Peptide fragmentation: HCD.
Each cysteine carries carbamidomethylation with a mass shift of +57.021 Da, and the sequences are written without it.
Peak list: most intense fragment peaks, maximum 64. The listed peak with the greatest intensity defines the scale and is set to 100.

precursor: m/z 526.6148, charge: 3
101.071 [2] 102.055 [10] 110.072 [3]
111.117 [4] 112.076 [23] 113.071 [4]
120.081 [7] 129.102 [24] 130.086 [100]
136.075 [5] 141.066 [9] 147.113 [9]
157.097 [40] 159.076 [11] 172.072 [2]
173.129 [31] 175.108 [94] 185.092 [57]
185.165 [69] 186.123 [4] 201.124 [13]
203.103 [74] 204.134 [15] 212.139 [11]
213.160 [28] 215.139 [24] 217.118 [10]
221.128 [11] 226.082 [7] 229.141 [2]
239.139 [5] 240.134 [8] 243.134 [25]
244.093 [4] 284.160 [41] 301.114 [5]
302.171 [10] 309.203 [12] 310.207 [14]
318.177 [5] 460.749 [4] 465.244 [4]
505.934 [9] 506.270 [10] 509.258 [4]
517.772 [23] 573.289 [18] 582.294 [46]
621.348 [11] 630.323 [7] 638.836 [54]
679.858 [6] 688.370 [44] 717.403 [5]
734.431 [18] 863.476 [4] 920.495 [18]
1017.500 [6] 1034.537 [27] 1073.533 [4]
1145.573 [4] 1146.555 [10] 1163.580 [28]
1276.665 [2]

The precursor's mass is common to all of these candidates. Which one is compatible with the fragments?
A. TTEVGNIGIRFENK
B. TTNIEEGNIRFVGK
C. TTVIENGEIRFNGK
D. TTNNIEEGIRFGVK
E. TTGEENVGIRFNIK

C.

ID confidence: 99%
Peak labels: [(102.055, "imm E"), (120.081, "imm F"), (129.102, "y1-H2O"), (130.086, "y1-NH3"), (147.113, "y1"), (172.072, "NG internal"), (173.129, "TV-CO internal"), (175.108, "a2"), (185.092, "b2-H2O"), (185.165, "VI-CO internal"), (186.123, "y2-H2O"), (201.124, "TV internal"), (203.103, "b2"), (204.134, "y2"), (213.160, "VI internal"), (215.139, "IE-CO internal"), (226.082, "EN-H2O internal"), (243.134, "IE internal"), (244.093, "EN internal"), (284.160, "b3-H2O"), (301.114, "ENG internal"), (302.171, "b3"), (318.177, "y3"), (460.749, "y8++"), (465.244, "y4"), (509.258, "y9-NH3++"), (517.772, "y9++"), (573.289, "y10-H2O++"), (582.294, "y10++"), (621.348, "y5"), (630.323, "y11-NH3++"), (638.836, "y11++"), (679.858, "y12-NH3++"), (688.370, "y12++"), (717.403, "y6-NH3"), (734.431, "y6"), (863.476, "y7"), (920.495, "y8"), (1034.537, "y9"), (1145.573, "y10-H2O"), (1146.555, "y10-NH3"), (1163.580, "y10"), (1276.665, "y11")]